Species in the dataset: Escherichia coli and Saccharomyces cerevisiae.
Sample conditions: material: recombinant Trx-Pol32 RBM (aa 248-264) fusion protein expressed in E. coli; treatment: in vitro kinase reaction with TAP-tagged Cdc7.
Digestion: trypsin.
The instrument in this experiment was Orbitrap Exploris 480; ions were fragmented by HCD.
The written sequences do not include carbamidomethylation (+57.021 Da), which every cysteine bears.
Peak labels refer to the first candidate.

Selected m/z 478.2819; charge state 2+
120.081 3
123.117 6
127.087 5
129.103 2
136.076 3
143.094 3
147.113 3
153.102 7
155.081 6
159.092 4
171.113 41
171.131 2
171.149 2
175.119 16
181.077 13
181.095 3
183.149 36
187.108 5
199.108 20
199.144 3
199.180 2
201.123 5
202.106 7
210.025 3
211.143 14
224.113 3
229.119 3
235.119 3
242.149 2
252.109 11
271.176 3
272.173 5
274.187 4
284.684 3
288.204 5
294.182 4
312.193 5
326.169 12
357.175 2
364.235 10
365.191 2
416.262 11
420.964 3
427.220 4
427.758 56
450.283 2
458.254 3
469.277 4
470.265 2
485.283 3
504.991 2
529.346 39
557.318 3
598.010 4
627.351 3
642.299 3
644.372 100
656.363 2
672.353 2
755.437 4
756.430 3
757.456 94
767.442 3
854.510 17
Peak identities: 175.119 -> y1 | 288.204 -> y2 | 416.262 -> y3 | 529.346 -> y4 | 644.372 -> y5 | 757.456 -> y6 | 854.510 -> y7 | 427.758 -> y7++ | 199.108 -> b2 | 312.193 -> b3 | 427.220 -> b4 | 271.176 -> y2-NH3 | 627.351 -> y5-NH3 | 181.095 -> b2-H2O | 294.182 -> b3-H2O | 171.113 -> a2 | 469.277 -> p-H2O++ | 183.149 -> int PL-CO | 201.123 -> int LD-CO | 211.143 -> int PL | 229.119 -> int LD | 242.149 -> int LQ | 326.169 -> int PLD | 357.175 -> int DLQ | 470.265 -> int LDLQ
Rank 1: TPLDLQLR
Probability: 0.99
Modifications: none
Calculated monoisotopic mass: 954.5498 Da
Mass error: -0.6 ppm
Matched intensity: 76%
Cleavages seen: 7 of 7
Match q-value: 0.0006
Protein match: L-lysine 2,3-aminomutase (epmB, P39280)
Position in protein: 333-340
Neutral mass: 954.549 Da
Order taken from the database: none